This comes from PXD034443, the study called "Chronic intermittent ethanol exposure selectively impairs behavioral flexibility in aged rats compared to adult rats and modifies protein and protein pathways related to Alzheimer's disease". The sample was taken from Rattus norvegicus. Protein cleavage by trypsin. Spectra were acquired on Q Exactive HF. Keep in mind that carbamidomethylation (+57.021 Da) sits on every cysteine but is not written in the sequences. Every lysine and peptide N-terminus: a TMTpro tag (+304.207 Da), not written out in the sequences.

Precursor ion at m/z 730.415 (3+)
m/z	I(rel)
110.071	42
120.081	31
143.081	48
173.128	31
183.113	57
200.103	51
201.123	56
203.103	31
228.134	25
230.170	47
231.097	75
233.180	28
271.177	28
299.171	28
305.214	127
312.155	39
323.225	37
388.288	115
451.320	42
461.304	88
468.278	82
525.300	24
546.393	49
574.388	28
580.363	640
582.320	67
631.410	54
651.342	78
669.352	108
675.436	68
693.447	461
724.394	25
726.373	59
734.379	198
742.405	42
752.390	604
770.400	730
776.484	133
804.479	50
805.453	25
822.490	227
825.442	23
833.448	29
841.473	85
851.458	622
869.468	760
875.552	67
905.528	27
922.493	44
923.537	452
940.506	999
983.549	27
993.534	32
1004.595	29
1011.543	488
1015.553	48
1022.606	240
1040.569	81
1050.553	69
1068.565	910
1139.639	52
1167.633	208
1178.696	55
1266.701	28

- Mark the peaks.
  580.363 y2, 693.447 y3, 822.490 y4, 923.537 y5, 1022.606 y6, 1178.696 y8, 468.278 b1, 525.300 b2, 582.320 b3, 669.352 b4, 770.400 b5, 869.468 b6, 940.506 b7, 1011.543 b8, 1068.565 b9, 1167.633 b10, 1266.701 b11, 675.436 y3-H2O, 804.479 y4-H2O, 905.528 y5-H2O, 1004.595 y6-H2O, 651.342 b4-H2O, 752.390 b5-H2O, 851.458 b6-H2O, 922.493 b7-H2O, 993.534 b8-H2O, 1050.553 b9-H2O, 742.405 a5, 841.473 a6, 983.549 a8, 1040.569 a9, 1139.639 a10, 143.081 internal AA, 173.128 internal TV-CO, 183.113 internal TV-H2O, 200.103 internal AAG, 201.123 internal TV, 203.103 internal TE-CO, 228.134 internal AGV, 231.097 internal TE, 299.171 internal VAAG, 546.393 internal IK, 776.484 internal TEIK, 305.214 cleaved tag

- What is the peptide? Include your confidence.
  YGGSTVAAGVVTEIKE
Estimated confidence: confident, 99%
Next best: none found

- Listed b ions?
  b1, b2, b3, b4, b5, b6, b7, b8, b9, b10 and b11.

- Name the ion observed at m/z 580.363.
  m/z 580.363 is labelled y2, which refers to the last 2 residues (KE), charge 1+.

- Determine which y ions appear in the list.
  y2, y3, y4, y5, y6 and y8.